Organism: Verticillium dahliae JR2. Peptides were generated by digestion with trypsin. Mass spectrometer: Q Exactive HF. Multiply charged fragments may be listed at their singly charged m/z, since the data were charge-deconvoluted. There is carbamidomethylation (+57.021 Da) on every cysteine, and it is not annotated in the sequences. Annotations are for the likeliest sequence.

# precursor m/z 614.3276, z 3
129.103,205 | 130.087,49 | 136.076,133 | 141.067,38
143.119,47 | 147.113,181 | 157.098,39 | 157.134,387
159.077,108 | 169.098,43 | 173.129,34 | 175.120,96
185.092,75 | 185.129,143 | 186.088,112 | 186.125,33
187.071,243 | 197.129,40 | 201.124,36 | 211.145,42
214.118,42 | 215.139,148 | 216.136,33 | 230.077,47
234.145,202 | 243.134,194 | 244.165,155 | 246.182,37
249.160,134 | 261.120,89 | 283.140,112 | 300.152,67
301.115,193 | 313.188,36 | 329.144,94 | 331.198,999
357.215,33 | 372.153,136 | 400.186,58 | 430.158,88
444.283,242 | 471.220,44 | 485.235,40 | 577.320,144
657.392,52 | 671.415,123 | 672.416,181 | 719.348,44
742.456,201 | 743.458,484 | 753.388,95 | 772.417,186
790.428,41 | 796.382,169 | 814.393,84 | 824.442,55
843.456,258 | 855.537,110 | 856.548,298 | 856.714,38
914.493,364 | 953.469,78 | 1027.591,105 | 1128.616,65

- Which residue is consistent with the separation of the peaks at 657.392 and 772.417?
  Observed difference: 115.025. Matching residue: aspartate (D). Residue mass: 115.027.

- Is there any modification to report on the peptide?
  Nope.

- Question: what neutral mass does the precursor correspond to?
  Evaluating 3 × (m/z − 1.00728) gives 1839.961 Da.

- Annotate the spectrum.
  147.113 (y1), 234.145 (y2), 331.198 (y3), 444.283 (y4), 657.392 (y6), 772.417 (y7), 843.456 (y8), 914.493 (y9), 1027.591 (y10), 1128.616 (y11), 185.129 (b2), 485.235 (b5), 814.393 (b8), 129.103 (y1-H2O), 130.087 (y1-NH3), 216.136 (y2-H2O), 313.188 (y3-H2O), 157.098 (y3-H2O^2), 796.382 (b8-H2O), 157.134 (a2), 159.077 (internal-GE-CO), 173.129 (internal-VT-CO), 185.092 (internal-PS), 186.125 (internal-NV-CO), 187.071 (internal-GE), 197.129 (internal-TL-H2O), 201.124 (internal-VT), 211.145 (internal-LP), 214.118 (internal-NV), 215.139 (internal-TL), 230.077 (internal-DN), 301.115 (internal-NGE), 329.144 (internal-DNV), 357.215 (internal-TLAA), 372.153 (internal-AADN), 430.158 (internal-NGEE)

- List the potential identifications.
  AINGEEVTLAADNVLPSK
Probability: 99%

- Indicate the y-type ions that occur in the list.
  y1, y2, y3, y4, y6, y7, y8, y9, y10 and y11.

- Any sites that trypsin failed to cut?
  No.

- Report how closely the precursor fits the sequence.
  The expected m/z is 614.3265, making the error +1.7 ppm.

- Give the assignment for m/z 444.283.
  At m/z 444.283: y4, corresponding to the last 4 residues (LPSK), charge 1+.